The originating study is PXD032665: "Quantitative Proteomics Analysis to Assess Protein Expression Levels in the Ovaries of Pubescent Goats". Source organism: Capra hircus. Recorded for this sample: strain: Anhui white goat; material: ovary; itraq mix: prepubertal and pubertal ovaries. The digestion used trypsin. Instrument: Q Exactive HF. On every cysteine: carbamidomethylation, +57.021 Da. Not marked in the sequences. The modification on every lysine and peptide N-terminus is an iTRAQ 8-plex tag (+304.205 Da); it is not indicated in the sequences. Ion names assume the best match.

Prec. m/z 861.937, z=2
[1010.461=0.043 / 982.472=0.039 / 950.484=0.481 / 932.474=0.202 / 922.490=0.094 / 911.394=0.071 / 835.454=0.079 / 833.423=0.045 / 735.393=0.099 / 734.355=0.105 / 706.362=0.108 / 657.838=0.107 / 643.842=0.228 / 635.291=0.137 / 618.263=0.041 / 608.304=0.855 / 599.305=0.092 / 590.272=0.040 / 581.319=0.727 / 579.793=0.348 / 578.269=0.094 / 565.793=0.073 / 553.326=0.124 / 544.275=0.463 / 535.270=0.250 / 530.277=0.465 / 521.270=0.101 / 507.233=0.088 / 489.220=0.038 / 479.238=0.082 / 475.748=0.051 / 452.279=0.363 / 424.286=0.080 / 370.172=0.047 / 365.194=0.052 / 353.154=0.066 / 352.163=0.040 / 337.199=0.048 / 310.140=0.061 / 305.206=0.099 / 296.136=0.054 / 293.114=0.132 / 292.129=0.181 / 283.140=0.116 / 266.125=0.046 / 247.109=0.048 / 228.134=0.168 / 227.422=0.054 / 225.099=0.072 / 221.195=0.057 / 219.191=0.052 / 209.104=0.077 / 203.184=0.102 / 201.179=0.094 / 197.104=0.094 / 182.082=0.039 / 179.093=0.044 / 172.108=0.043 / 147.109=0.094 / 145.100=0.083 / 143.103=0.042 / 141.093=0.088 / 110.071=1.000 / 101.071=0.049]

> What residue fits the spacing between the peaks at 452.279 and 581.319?
Measured gap 129.040 versus residue mass 129.043: a match to glutamate (E).

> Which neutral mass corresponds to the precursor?
That works out to 1721.859 Da: (m/z − 1.00728) × 2.

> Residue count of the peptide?
Number of residues: 13.

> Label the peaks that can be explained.
182.082 -> y1+ +Y | 310.140 -> y2+ +Q | 452.279 -> b1+ +F | 581.319 -> b2+ +E | 735.393 -> b4+ +PG | 950.484 -> b6+ +QS | 544.275 -> b7++ +H | 579.793 -> b8++ +A | 608.304 -> b9++ +G | 657.838 -> b10++ +V | 292.129 -> y2-H2O+ | 293.114 -> y2-NH3+ | 932.474 -> b6-H2O+ | 535.270 -> b7-H2O++ | 599.305 -> b9-H2O++ | 424.286 -> a1+ | 553.326 -> a2+ | 922.490 -> a6+ | 197.104 -> int. SH-CO | 209.104 -> int. HA | 225.099 -> int. SH | 228.134 -> int. VQ | 266.125 -> int. HAG | 283.140 -> int. PGQ | 296.136 -> int. SHA | 353.154 -> int. QSH | 365.194 -> int. HAGV | 370.172 -> int. PGQS | 578.269 -> int. PGQSHA | 101.071 -> imm Q | 110.071 -> imm H

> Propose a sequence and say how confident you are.
FEPGQSHAGVVQY (prob. 0.99)

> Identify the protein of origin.
Collagen alpha-1(VI) chain (A0A452DR93), residues 566 to 578; it is shared, with other genes numbering 2.

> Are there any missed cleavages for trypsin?
Count: 0.

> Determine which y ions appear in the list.
y1 and y2.

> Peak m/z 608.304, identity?
The peak at m/z 608.304 is assigned to b9++, which represents the first 9 residues (FEPGQSHAG), charge 2+.